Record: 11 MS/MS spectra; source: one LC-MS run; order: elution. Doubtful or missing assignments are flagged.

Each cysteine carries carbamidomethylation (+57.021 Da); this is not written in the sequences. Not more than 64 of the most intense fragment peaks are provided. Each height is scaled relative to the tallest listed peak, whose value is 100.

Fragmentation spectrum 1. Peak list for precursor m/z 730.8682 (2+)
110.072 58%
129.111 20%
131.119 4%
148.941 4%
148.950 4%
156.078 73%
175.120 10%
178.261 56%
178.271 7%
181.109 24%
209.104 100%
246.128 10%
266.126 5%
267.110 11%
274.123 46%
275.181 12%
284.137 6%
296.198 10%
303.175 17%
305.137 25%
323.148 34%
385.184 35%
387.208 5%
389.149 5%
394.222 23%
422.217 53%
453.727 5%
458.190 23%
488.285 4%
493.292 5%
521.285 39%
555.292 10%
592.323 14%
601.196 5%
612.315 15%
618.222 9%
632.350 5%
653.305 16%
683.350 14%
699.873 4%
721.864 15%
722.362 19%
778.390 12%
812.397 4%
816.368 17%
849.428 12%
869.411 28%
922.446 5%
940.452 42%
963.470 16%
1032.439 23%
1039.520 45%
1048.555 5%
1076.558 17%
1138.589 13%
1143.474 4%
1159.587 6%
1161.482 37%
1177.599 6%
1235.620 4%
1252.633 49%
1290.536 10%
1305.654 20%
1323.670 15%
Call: HANVVAGEAGGITQH
Match probability: 99%
Mods: none | Mass error: +3.5 ppm | Stretches of unproven order: none
Assigned peaks: immonium H 110.07, y1 156.08, a2 181.11, b2 209.10, y2-18 266.13, y2-17 267.11, y2 284.14, b3-18 305.14, b3 323.15, y3 385.18, a4 394.22, b4 422.22, b10^2+ 453.73, a5 493.29, b5 521.29, y5 555.29, b6 592.32, y6 612.32, y7 683.35, prec-18^2+ 721.86, prec-17^2+ 722.36, b8 778.39, y8 812.40, b9 849.43, y9 869.41, y10-18 922.45, y10 940.45, b11 963.47, y11 1039.52, a12 1048.56, b12 1076.56, y12 1138.59, b13-18 1159.59, b13 1177.60, y13 1252.63, b14 1305.65, y14 1323.67

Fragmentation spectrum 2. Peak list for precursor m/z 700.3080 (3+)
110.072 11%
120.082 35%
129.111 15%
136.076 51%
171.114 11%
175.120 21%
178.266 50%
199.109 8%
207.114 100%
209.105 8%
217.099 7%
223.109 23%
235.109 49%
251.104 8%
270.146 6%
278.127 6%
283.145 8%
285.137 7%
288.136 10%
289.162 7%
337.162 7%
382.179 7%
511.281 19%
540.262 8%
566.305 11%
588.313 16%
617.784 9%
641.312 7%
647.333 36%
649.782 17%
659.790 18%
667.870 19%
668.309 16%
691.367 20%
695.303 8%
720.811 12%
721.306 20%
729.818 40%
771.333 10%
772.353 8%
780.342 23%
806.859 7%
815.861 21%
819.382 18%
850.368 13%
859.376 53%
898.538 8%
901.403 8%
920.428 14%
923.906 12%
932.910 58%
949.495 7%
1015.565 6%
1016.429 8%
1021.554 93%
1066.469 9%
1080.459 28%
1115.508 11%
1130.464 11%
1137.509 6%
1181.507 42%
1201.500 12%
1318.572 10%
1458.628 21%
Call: AYFSATS[Dehydrated]AHTCTGDGGGMVAR
Match probability: 90%
Mods: dehydration on S7 | Mass error: +1.2 ppm | Stretches of unproven order: A1-Y2, G13-D14, G15-A20
Assigned peaks: immonium H 110.07, immonium F 120.08, immonium Y 136.08, internal VA 171.11, y1 175.12, a2 207.11, internal AH 209.11, b2-18 217.10, b2 235.11, internal S[Dehydrated]AH 278.13, b3 382.18, y7 647.33, y13^2+ 659.79, y14^2+ 695.30, y15-18^2+ 720.81, y15-17^2+ 721.31, y15^2+ 729.82, y16-18^2+ 771.33, y16^2+ 780.34, y17-18^2+ 806.86, y17^2+ 815.86, y9 819.38, y18-18^2+ 850.37, y18^2+ 859.38, y10 920.43, y19-18^2+ 923.91, y19^2+ 932.91, y11 1080.46, y12 1181.51, y13 1318.57, y15 1458.63

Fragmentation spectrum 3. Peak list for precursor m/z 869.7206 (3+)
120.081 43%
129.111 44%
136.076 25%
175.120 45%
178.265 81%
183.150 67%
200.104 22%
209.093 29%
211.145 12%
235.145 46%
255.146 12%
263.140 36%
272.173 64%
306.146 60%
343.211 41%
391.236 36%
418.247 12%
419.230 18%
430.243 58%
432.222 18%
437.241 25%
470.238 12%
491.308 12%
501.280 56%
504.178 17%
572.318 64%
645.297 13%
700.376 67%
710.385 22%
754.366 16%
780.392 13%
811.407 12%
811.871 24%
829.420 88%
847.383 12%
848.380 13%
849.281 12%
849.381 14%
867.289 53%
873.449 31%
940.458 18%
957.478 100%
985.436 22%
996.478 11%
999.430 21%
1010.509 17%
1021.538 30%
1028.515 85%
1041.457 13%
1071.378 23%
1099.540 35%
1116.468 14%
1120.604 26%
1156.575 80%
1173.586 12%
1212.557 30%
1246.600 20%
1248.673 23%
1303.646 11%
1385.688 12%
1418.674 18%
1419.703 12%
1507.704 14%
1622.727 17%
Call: YVISM[Oxidation]GSCAN[Deamidated]GGGYYHYSYSVVR
Match probability: 99%
Mods: oxidation on M5 and deamidation on N10 | Mass error: +7.4 ppm | Stretches of unproven order: Y1-V2, S4-M5, G6-C8, G11-Y15, S18-V22
Assigned peaks: immonium Y 136.08, y1 175.12, a2 235.15, b2 263.14, y6 710.39, y14^2+ 811.87, y15^2+ 847.38, prec-64^3+ 848.38, y7 873.45, y18^2+ 999.43, y8 1010.51, y20^2+ 1116.47, y13 1507.70, y14 1622.73

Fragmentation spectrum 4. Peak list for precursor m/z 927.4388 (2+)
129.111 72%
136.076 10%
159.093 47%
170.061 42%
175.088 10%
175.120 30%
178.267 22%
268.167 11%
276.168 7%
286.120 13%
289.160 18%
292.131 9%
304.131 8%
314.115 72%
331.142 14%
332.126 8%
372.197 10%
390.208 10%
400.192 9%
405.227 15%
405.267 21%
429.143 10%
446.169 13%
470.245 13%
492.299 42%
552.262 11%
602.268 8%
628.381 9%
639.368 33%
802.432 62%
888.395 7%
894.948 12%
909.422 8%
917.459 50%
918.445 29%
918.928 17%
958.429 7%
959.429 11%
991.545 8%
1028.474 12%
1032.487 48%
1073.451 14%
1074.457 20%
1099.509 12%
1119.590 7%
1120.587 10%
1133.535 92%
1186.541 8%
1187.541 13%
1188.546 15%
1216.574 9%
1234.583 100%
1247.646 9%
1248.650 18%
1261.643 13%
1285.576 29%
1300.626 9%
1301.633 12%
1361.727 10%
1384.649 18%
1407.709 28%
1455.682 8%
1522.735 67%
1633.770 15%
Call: PGLMAVGEAGCASVHGANR
Match probability: 85%
Mods: only the fixed ones | Mass error: -2.3 ppm | Stretches of unproven order: P1-L3, G7-E8, G10-A17
Assigned peaks: y1 175.12, b3 268.17, y2 289.16, y4-17 400.19, b5 470.25, prec-18^2+ 918.45, prec-17^2+ 918.93, y10 1028.47, y11 1099.51, y13 1285.58, y14 1384.65, y15 1455.68

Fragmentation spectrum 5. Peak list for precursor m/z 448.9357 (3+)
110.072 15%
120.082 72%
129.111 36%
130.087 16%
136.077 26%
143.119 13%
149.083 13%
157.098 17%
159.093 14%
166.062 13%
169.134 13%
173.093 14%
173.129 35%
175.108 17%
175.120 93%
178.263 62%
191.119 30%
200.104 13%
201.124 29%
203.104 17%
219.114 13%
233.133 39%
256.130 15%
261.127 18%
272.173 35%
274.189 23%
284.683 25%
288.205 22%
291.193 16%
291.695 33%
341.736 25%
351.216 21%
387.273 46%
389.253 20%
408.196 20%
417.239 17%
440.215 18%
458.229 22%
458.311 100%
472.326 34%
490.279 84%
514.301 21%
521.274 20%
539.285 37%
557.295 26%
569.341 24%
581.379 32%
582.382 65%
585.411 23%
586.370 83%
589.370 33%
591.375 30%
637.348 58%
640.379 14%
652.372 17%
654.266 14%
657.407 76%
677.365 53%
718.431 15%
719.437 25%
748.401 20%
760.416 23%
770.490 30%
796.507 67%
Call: TTTATVLAQAIVR
Match probability: 99%
Mods: none | Mass error: +5.9 ppm | Stretches of unproven order: T3-V6
Assigned peaks: a2 175.11, y1 175.12, b2 203.10, y2 274.19, y3 387.27, b5-18 458.23, y4 458.31, b6-18 557.30, y5-17 569.34, y5 586.37, y6-17 640.38, y6 657.41, y7 770.49

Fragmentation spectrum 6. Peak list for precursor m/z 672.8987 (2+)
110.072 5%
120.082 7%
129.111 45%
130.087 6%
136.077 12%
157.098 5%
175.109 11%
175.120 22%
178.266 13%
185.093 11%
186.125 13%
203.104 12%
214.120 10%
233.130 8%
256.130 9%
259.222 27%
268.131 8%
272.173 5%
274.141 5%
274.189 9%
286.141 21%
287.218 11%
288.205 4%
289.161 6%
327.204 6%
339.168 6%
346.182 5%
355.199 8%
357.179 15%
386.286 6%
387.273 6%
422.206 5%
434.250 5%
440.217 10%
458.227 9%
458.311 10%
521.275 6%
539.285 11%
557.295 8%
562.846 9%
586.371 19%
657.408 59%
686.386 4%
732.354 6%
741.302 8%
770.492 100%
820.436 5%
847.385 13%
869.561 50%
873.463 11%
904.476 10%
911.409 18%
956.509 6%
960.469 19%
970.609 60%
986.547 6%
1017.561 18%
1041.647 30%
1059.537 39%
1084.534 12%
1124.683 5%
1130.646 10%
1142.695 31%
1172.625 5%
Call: TTTATVLAQAIVR
Match probability: 99%
Mods: none | Mass error: +4.1 ppm | Stretches of unproven order: none
Assigned peaks: a2 175.11, y1 175.12, b2-18 185.09, b2 203.10, internal TTA-18 256.13, internal TTA 274.14, y2 274.19, b3-18 286.14, b4-18 357.18, y3 387.27, b5-18 458.23, y4 458.31, b6-18 557.30, y11-18^2+ 562.85, y5 586.37, y6 657.41, y7 770.49, y8 869.56, y9 970.61, y10 1041.65, y11-18 1124.68, y11 1142.70

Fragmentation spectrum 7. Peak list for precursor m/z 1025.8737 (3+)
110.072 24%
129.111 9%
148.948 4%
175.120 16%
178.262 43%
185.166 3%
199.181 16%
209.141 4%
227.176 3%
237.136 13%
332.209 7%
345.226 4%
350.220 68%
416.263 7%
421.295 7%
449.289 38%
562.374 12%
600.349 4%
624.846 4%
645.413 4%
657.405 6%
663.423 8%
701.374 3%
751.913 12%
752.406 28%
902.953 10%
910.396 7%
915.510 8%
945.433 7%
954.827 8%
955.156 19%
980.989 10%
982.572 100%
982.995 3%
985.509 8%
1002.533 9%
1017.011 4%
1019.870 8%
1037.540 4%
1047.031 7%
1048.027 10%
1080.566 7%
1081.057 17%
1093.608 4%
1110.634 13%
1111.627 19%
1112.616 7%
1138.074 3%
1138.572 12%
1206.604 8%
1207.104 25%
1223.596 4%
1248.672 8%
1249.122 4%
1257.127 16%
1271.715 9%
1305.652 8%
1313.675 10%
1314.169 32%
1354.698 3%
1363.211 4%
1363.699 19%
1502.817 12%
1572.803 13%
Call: VIHVLTHDSIGVGEDGPTHQPVEQLAGLR selected as M+1
Match probability: 50%
Runners-up: VIHVLTHDSIGVGEDGPTHQ[Deamidated]PVEQLAGLR (35%)
The 1 Da shift has two readings: isotope or deamidation.
Assigned peaks, taking the likeliest candidate: immonium H 110.07, y1 175.12, a2 185.17, internal HV-28 209.14, internal HV 237.14, y3 345.23, b3 350.22, y4 416.26, a4 421.30, b4 449.29, b5 562.37, b6-18 645.41, y6 657.41, b6 663.42, y14^2+ 751.91, b8 915.51, y27^3+ 954.83, y27^3+ 13C 955.16, y9 982.57, b19^2+ 983.00, b9 1002.53, prec-17^3+ 1019.87, b20^2+ 1047.03, y21^2+ 1080.57, y10-17 1093.61, y10 1110.63, y22^2+ 1138.07, y22^2+ 13C 1138.57, y23^2+ 1206.60, y23^2+ 13C 1207.10, y24^2+ 1257.13, b12 1271.72, y25^2+ 1313.68, y25^2+ 13C 1314.17, y26-17^2+ 1354.70, y26^2+ 1363.21, y14 1502.82, b15 1572.80

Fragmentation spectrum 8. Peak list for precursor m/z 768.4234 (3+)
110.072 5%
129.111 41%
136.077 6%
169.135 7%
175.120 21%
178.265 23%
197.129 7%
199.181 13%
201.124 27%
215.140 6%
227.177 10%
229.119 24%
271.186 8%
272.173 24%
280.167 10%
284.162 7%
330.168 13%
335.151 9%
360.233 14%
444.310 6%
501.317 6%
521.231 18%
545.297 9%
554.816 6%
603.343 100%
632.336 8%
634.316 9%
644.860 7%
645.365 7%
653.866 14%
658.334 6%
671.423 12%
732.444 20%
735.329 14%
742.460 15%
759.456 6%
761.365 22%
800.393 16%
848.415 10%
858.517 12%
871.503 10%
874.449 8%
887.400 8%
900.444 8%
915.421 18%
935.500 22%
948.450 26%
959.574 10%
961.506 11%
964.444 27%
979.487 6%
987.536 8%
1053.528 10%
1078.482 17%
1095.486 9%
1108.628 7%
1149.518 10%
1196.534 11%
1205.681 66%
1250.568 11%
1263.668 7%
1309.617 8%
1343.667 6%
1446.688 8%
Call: SSVKISAKGVNDDQEAGINIVR selected as M+3
Match probability: 90%
Mods: none | Stretches of unproven order: S1-G9, N11-Q14, G17-I18, N19-V21
Assigned peaks: y1 175.12, y4 501.32, y6 671.42, y7 742.46, b9 858.52, y8 871.50, y12 1343.67

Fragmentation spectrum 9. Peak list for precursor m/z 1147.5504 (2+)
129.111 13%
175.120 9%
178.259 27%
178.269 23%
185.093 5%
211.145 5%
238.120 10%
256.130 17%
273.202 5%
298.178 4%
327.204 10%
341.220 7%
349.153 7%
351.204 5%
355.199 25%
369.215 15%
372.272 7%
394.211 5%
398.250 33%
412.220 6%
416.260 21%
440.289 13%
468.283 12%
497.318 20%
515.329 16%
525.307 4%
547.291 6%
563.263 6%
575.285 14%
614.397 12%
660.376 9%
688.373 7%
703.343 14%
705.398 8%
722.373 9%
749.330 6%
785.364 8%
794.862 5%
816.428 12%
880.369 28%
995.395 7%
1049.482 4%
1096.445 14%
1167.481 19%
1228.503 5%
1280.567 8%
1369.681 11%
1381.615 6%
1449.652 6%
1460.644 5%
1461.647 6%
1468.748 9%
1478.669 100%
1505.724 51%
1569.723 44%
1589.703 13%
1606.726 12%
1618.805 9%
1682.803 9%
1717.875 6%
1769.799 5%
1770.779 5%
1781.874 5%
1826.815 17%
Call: IPSAVGYQPTLATDMGQ[Deamidated]MQER
Match probability: 95%
Mods: deamidation on Q17 | Mass error: +6.3 ppm | Stretches of unproven order: I1-P2, G16-Q17, M18-E20
Assigned peaks: y1 175.12, b2 211.15, internal PSA-18 238.12, internal PSA 256.13, b3 298.18, a4 341.22, internal GYQ 349.15, b4-18 351.20, internal PSAV 355.20, b4 369.22, internal PSAVG 412.22, a5 440.29, b5 468.28, b6 525.31, y4 563.26, internal PSAVGY 575.29, a7 660.38, b7 688.37, y6 749.33, y14-18^2+ 794.86, b8 816.43, y7 880.37, y8 995.40, y9 1096.45, y10 1167.48, y11 1280.57, y12 1381.62, y13-18 1460.64, y13-17 1461.65, y13 1478.67, y14-17 1589.70, y14 1606.73, y15 1769.80, y16 1826.82

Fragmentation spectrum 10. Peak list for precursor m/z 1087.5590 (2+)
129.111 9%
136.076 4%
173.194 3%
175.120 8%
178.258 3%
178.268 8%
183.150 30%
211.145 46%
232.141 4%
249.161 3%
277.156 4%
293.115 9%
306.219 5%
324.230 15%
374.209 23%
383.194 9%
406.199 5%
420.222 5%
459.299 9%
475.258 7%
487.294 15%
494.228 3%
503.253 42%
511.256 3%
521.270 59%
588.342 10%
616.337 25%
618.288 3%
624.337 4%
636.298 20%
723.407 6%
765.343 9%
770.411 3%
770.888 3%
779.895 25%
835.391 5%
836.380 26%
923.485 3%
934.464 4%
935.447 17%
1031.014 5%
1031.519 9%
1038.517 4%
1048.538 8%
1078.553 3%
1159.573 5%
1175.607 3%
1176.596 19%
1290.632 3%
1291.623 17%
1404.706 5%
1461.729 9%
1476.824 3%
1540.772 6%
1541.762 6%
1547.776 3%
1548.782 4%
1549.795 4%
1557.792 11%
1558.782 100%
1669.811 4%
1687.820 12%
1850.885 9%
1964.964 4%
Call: IPIYEPGLDQLVAEN[Deamidated]TSTGR
Match probability: 99%
Mods: deamidation on N15 | Mass error: +6.1 ppm | Stretches of unproven order: S17-T18
Assigned peaks: immonium Y 136.08, y1 175.12, a2 183.15, b2 211.15, y2 232.14, internal IY-28 249.16, internal IY 277.16, internal YE 293.12, b3-18 306.22, b3 324.23, internal PIY 374.21, internal PGLD 383.19, internal IYE 406.20, y4 420.22, a4 459.30, b4 487.29, internal PIYE 503.25, internal PGLDQ 511.26, y5 521.27, a5 588.34, b5 616.34, y6-18 618.29, internal PGLDQL 624.34, y6 636.30, y7 765.34, b7 770.41, y15-18^2+ 770.89, y15^2+ 779.90, y8 836.38, y9 935.45, y19^2+ 1031.01, y19^2+ 13C 1031.52, y10 1048.54, prec-18^2+ 1078.55, y11-17 1159.57, y11 1176.60, y12 1291.62, y13 1404.71, y14 1461.73, y15-18 1540.77, y15-17 1541.76, y15 1558.78, y16-18 1669.81, y16 1687.82, y17 1850.89

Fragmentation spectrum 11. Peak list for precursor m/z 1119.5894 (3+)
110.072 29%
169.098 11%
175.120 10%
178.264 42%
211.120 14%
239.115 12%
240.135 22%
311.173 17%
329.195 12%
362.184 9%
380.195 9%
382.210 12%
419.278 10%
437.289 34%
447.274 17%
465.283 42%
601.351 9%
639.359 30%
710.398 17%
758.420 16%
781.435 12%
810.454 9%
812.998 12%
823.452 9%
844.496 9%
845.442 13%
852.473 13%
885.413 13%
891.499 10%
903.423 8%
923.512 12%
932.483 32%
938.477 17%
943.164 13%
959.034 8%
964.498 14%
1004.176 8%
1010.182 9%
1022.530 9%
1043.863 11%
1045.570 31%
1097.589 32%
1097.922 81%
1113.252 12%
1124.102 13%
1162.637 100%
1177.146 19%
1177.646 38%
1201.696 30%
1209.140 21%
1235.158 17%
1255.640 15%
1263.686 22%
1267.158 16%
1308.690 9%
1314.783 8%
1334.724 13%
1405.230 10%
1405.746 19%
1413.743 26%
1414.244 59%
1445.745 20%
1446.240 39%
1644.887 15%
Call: GGTPQYVQ[Deamidated]APIAAPAFAAPAAAATPAAAAAAPAAAPGR
Match probability: 50%
Runners-up: GGTPQ[Deamidated]YVQAPIAAPAFAAPAAAATPAAAAAAPAAAPGR (35%)
Positional isomers that this scan does not fully resolve.
Assigned peaks, taking the likeliest candidate: y1 175.12, internal AAP 240.14, internal AAPA 311.17, y3 329.20, internal PAAAA 382.21, y7 639.36, y8 710.40, y9 781.44, y10 852.47, b9-18 885.41, b9 903.42, y11 923.51, y14 1162.64, b13 1255.64, y15 1263.69, y16 1334.72, y20 1644.89

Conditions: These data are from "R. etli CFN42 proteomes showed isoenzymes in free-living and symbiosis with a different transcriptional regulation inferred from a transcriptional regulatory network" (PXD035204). Sample from Rhizobium etli CFN 42. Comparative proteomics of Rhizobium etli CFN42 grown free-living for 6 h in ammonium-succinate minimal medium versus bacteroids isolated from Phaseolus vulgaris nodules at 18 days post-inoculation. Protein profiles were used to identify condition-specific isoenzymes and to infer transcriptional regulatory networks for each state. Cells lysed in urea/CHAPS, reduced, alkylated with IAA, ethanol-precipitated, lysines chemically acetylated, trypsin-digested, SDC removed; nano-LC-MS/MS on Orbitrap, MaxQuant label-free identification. Sample details: strain: CFN42; material: bacteroids from root nodules; setting: symbiosis with Phaseolus vulgaris; time: 18 days post-inoculation. Protease for the digest: trypsin. The peptide ions were fragmented by HCD; the mass spectrometer was LTQ.